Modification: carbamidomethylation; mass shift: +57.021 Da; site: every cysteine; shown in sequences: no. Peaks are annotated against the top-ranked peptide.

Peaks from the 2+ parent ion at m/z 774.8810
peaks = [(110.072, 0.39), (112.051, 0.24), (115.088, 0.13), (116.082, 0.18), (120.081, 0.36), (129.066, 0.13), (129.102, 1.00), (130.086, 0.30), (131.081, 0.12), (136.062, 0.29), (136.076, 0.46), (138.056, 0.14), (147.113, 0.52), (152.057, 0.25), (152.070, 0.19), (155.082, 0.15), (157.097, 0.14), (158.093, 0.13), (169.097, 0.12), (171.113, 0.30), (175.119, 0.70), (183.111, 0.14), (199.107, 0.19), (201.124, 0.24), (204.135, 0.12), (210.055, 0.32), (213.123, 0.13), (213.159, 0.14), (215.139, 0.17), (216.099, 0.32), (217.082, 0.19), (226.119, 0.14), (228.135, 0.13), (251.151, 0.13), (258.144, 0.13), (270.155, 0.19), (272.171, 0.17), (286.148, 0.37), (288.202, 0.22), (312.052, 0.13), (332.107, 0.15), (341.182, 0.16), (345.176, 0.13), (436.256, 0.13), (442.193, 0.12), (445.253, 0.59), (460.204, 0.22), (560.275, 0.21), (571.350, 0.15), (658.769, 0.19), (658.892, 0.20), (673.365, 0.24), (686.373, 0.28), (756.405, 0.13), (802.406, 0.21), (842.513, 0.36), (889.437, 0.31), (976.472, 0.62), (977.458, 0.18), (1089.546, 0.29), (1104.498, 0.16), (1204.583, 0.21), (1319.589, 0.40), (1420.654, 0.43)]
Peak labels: y1 +R = 175.119, y4 +AAQ = 445.253, y5 +D = 560.275, y6 +L = 673.365, y7 +E = 802.406, y8 +S = 889.437, y9 +S = 976.472, y10 +L = 1089.546, y11 +D = 1204.583, y12 +D = 1319.589, y13 +T = 1420.654, b3 +KTD = 345.176, b4 +D = 460.204, b10 = 1104.498, y1-NH3 = 158.093, y2-NH3 = 286.148, b2-NH3 = 213.123, b4-H2O = 442.193, internal TDD = 332.107
Match: KTDDLSSELDAAQR 99%
PTMs: none
Chemical formula: C62H105N19O27
Neutral mass: 1547.747 Da

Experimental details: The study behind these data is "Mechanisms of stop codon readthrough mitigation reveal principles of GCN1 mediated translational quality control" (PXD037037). Species listed for the study: Caenorhabditis elegans and Homo sapiens. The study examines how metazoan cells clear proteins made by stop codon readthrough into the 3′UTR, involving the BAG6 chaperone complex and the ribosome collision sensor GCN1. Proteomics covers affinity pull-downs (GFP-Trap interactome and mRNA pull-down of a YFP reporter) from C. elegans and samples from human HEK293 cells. Enzymatic digestion was performed using trypsin. Acquisition details: instrument Q Exactive HF, fragmentation HCD.